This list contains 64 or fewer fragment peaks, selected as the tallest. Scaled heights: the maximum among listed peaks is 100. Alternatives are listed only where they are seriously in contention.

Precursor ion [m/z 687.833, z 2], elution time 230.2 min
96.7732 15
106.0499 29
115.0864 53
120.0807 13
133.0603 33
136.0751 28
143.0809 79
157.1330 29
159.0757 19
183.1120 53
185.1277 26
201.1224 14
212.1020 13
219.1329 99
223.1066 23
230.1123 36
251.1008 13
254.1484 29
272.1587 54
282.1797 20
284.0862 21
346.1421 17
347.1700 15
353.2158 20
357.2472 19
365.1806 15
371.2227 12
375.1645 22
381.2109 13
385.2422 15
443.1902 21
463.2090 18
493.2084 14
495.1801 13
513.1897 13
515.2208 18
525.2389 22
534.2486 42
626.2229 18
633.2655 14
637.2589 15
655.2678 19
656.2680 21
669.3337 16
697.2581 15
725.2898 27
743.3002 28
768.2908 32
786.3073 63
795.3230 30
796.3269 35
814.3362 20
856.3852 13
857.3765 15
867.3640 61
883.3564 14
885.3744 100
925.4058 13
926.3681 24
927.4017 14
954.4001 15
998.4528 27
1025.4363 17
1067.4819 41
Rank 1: AASYFDMVISAIS, 0.99
Formula: C62H95N13O20S
Calculated mass: 1373.6537 Da
Neutral mass: 1373.651 Da
Cleavage: one end was not made by the enzyme
Fragment annotation:
96.7732 15 [unassigned]
106.0499 29 [y1+]
115.0864 53 [a2+]
120.0807 13 [Imm-F]
133.0603 33 [unassigned]
136.0751 28 [Imm-Y]
143.0809 79 [b2+]
157.1330 29 [internal-AI-CO]
159.0757 19 [internal-AS]
183.1120 53 [unassigned]
185.1277 26 [internal-AI]
201.1224 14 [y2-H2O+]
212.1020 13 [b3-H2O+]
219.1329 99 [y2+]
223.1066 23 [internal-SY-CO]
230.1123 36 [b3+]
251.1008 13 [internal-SY]
254.1484 29 [unassigned]
272.1587 54 [y3-H2O+]
282.1797 20 [unassigned]
284.0862 21 [unassigned]
346.1421 17 [internal-DMV]
347.1700 15 [unassigned]
353.2158 20 [unassigned]
357.2472 19 [unassigned]
365.1806 15 [unassigned]
371.2227 12 [unassigned]
375.1645 22 [b4-H2O+]
381.2109 13 [unassigned]
385.2422 15 [internal-ISAI]
443.1902 21 [unassigned]
463.2090 18 [unassigned]
493.2084 14 [internal-FDMV]
495.1801 13 [unassigned]
513.1897 13 [unassigned]
515.2208 18 [unassigned]
525.2389 22 [unassigned]
534.2486 42 [unassigned]
626.2229 18 [unassigned]
633.2655 14 [unassigned]
637.2589 15 [b6-H2O+]
655.2678 19 [b6+]
656.2680 21 [unassigned]
669.3337 16 [unassigned]
697.2581 15 [unassigned]
725.2898 27 [unassigned]
743.3002 28 [unassigned]
768.2908 32 [b7-H2O+]
786.3073 63 [b7+]
795.3230 30 [unassigned]
796.3269 35 [unassigned]
814.3362 20 [unassigned]
856.3852 13 [unassigned]
857.3765 15 [a8+]
867.3640 61 [b8-H2O+]
883.3564 14 [unassigned]
885.3744 100 [b8+]
925.4058 13 [unassigned]
926.3681 24 [unassigned]
927.4017 14 [unassigned]
954.4001 15 [unassigned]
998.4528 27 [b9+]
1025.4363 17 [unassigned]
1067.4819 41 [b10-H2O+]

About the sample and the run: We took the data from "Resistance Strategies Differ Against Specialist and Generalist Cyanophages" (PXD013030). Digestion protease: trypsin. Fragment spectra were generated by HCD and measured on Q Exactive.